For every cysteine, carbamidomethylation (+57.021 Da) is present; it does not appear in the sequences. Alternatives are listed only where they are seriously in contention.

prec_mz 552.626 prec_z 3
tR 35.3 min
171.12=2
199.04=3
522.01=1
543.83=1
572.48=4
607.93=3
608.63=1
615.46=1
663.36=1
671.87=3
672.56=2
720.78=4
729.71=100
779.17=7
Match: VVDQATGQEIPNEKK, 0.99
Modifications: none; Calculated mass: 1654.8526 Da; Intensity explained: 90%; Backbone bonds with an ion: 5 of 14; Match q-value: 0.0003; Protein match: Polyribonucleotide nucleotidyltransferase (pnp, B5ZW24); Observed mass: 1654.856 Da; Residues the ladder does not order: T6-K15
Explained peaks: a2 at 171.12; b2 at 199.04; y10^2+ at 572.48; y11^2+ at 607.93; y12^2+ at 671.87; y13^2+ at 729.71; y14^2+ at 779.17

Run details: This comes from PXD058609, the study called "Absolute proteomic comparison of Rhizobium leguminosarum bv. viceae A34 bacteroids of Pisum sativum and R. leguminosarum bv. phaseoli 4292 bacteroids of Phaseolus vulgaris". Sample conditions: material: root nodule bacteroids. Digestion: trypsin. The fragmentation method was CID, and the measurements were made on LTQ Orbitrap. Fragment m/z values are accurate only to about 0.5.